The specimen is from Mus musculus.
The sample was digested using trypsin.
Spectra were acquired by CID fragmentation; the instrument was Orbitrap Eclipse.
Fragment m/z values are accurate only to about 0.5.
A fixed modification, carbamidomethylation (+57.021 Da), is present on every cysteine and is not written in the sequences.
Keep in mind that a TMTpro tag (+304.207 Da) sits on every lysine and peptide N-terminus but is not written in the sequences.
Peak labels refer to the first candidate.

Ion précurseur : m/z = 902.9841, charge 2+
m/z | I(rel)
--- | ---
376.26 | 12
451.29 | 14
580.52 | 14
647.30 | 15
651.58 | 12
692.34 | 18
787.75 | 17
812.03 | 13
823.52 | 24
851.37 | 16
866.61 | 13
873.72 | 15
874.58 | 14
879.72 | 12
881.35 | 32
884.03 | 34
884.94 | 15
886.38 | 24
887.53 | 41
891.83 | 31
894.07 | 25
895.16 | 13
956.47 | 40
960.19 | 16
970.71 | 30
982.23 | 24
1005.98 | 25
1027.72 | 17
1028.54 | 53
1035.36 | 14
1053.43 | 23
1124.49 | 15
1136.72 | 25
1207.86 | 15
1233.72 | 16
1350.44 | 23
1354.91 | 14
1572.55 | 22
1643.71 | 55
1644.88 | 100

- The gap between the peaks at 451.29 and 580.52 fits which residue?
  Taking the difference yields 129.23, in agreement with glutamate (E), residue mass 129.04.

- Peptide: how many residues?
  12 amino acid residues.

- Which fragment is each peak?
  [(451.29, "y1"), (580.52, "y2"), (823.52, "y5"), (376.26, "b1"), (851.37, "b6"), (982.23, "b7"), (1053.43, "b8"), (1124.49, "b9"), (1035.36, "b8-H2O"), (894.07, "parent-H2O^2")]

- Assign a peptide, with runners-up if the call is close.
    ATESSAMAATEK, probability 0.99